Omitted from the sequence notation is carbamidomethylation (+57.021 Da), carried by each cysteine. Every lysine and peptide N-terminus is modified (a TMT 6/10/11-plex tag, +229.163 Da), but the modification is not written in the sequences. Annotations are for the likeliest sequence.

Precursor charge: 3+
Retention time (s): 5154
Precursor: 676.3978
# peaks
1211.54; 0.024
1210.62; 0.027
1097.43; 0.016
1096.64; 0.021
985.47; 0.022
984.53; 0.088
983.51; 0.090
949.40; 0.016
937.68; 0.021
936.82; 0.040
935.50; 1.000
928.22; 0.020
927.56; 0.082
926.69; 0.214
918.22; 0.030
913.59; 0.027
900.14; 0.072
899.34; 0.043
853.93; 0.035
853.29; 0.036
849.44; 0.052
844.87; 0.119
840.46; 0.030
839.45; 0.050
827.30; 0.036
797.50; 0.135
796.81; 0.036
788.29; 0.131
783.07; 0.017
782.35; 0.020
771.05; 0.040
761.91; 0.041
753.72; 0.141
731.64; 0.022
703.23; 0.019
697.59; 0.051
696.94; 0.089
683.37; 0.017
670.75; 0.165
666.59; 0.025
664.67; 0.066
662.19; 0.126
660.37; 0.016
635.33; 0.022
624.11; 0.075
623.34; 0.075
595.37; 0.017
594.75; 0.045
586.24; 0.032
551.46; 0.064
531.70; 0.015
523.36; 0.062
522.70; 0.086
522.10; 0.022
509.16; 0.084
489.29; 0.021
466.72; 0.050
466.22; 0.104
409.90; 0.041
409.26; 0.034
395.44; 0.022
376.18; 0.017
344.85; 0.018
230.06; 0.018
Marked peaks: 926.69 [y8], 753.72 [b10^2], 788.29 [b11-H2O^2], 466.22 [b4^2], 983.51 [y9], 696.94 [b9^2], 522.70 [b5^2 or y4], 927.56 [y8 iso1], 623.34 [b8^2], 551.46 [b6^2], 839.45 [y7], 840.46 [y7 iso1], 913.59 [b4-H2O], 1210.62 [y11], 1211.54 [y11 iso1], 635.33 [y5], 1096.64 [y10]
Sequence: TKENLGSGFISLFR
Estimated confidence: near certain, 99%
Modified residues: only the fixed ones; Molecular formula: C87[13C]8H153N21[15N]2O25; Precursor error: +4.9 ppm; Share of listed intensity explained: 30%; Protein: Signal recognition particle receptor FtsY (ftsY, P10121); Position in protein: 206-219; Residues whose order the peaks leave open: T1-E3, S11-R14

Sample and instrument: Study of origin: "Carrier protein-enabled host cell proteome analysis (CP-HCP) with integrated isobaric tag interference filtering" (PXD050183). The origin of the sample is Escherichia coli. Sample conditions: strain: DH5-alpha; material: cell lysate digest; medium: LB broth. Proteins were subjected to digestion with trypsin. Fragmentation by CID; spectra measured on Orbitrap Fusion. Low-resolution MS/MS; allow 0.5 m/z on fragment masses.